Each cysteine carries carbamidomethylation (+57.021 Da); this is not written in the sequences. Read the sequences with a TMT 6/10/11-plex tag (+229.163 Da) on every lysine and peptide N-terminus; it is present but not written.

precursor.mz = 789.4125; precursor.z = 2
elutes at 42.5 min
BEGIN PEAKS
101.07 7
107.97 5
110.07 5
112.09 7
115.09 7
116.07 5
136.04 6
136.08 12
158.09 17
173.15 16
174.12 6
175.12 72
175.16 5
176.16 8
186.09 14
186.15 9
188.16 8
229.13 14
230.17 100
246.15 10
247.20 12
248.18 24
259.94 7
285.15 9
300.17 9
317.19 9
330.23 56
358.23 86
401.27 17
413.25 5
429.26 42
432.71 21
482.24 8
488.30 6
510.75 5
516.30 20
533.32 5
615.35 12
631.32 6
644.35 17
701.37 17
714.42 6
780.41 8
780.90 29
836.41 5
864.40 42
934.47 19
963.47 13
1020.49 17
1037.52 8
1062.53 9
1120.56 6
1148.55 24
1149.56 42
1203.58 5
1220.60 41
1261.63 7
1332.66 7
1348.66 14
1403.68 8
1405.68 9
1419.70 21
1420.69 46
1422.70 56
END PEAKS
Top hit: QASQGM(+31.99)VGQLAAR (0.90)
Mods: dioxidation on M6 | Chemical formula: C61[13C]4H113N20[15N]O22S | Calculated mass: 1576.8194 Da | Intensity explained: 71% | Backbone bonds with an ion: 12 of 12 | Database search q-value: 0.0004 | Species: Mus musculus | Measured neutral mass: 1576.810 Da
Matched peaks:
BEGIN PEAKS
101.07 7 "imm. Q"
107.97 5 "none"
110.07 5 "none"
112.09 7 "imm. R-NH3"
115.09 7 "none"
116.07 5 "none"
136.04 6 "none"
136.08 12 "none"
158.09 17 "y1-NH3+"
173.15 16 "none"
174.12 6 "none"
175.12 72 "y1+"
175.16 5 "none"
176.16 8 "none"
186.09 14 "int. QG"
186.15 9 "none"
188.16 8 "none"
229.13 14 "y2-NH3+"
230.17 100 "tag ion"
246.15 10 "y2+"
247.20 12 "none"
248.18 24 "none"
259.94 7 "none"
285.15 9 "int. VGQ"
300.17 9 "y3-NH3+"
317.19 9 "y3+"
330.23 56 "a1+"
358.23 86 "b1+"
401.27 17 "a2+"
413.25 5 "y4-NH3+"
429.26 42 "b2+"
432.71 21 "none"
482.24 8 "none"
488.30 6 "a3+"
510.75 5 "none"
516.30 20 "b3+"
533.32 5 "none"
615.35 12 "y6+"
631.32 6 "none"
644.35 17 "b4+"
701.37 17 "b5+"
714.42 6 "y7+"
780.41 8 "p-H2O++"
780.90 29 "p-NH3++"
836.41 5 "a6+"
864.40 42 "b6+"
934.47 19 "y9+"
963.47 13 "b7+"
1020.49 17 "b8+"
1037.52 8 "none"
1062.53 9 "y10+"
1120.56 6 "a9+"
1148.55 24 "b9+"
1149.56 42 "y11+"
1203.58 5 "y12-NH3+"
1220.60 41 "y12+"
1261.63 7 "b10+"
1332.66 7 "b11+"
1348.66 14 "none"
1403.68 8 "none"
1405.68 9 "none"
1419.70 21 "none"
1420.69 46 "none"
1422.70 56 "none"
END PEAKS

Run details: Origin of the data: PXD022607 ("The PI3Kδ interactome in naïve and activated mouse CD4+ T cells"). The analysed material came from Mus musculus. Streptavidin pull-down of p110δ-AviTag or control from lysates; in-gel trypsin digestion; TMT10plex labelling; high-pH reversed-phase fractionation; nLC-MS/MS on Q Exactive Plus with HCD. Recorded for this sample: material: CD4+ T cell blasts; extract: streptavidin affinity purification; mixed: p110δ-AviTag vs control pull-down, unstimulated vs TCR-stimulated. Digestion of the proteins employed trypsin. Mass spectrometer: Q Exactive Plus. Fragmentation method: HCD.